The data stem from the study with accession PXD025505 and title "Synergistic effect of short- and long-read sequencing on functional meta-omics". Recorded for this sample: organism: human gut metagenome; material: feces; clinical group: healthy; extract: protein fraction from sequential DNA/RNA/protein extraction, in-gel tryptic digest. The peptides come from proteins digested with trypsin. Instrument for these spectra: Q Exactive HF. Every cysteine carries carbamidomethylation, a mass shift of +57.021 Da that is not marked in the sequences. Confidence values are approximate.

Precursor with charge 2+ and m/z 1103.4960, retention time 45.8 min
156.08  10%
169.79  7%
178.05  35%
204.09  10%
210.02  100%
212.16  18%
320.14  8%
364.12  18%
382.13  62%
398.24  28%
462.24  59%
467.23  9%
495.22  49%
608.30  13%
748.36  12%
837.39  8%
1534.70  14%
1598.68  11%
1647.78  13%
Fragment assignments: 462.24 (y4), 1598.68 (y15), 382.13 (b3 +EDH), 495.22 (b4 +I), 608.30 (b5 +I), 398.24 (y4-CH4SO), 1534.70 (y15-CH4SO), 1647.78 (y16-CH4SO), 364.12 (b3-H2O), 748.36 (b7-H2O), 467.23 (a4)
Best hit: EDHIISAASCTTNCLAPM[+15.9949]AK
Match confidence: 0.60
Not ruled out: none of these - 0.40